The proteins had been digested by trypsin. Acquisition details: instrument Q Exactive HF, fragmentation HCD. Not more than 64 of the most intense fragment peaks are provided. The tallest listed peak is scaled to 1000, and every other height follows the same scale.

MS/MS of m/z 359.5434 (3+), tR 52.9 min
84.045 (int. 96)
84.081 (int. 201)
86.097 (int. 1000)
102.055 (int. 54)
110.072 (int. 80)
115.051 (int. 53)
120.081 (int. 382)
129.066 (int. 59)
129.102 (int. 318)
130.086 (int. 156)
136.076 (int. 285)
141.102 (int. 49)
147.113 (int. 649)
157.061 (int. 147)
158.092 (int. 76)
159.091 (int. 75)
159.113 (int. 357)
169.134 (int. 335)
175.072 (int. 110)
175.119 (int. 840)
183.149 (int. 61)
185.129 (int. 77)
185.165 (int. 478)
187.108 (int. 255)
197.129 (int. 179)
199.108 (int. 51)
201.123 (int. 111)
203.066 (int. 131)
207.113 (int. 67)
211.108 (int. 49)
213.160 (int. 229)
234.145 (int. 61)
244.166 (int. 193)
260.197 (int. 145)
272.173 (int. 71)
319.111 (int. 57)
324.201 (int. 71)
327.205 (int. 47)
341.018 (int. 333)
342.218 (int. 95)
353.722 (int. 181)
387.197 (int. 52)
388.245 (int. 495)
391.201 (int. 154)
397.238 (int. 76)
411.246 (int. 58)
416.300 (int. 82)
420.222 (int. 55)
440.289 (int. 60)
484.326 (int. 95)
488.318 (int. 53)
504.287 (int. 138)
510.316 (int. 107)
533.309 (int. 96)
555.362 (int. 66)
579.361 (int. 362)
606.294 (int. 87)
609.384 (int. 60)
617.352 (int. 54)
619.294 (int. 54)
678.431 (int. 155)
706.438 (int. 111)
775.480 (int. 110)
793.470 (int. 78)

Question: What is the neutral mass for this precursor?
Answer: Subtract 1.00728 from the m/z and multiply the result by 3: 1075.608 Da.

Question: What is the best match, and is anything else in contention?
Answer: SDVPVYLKR
Probability correct: 99%

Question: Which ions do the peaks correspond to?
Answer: 84.08: immonium K-NH3; 86.10: immonium L/I; 136.08: immonium Y; 158.09: y1-NH3; 175.07: a2; 175.12: y1; 203.07: b2; 388.25: y6(2+); 416.30: y3; 579.36: y4; 678.43: y5; 775.48: y6

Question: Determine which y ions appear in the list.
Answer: y1, y3, y4, y5 and y6.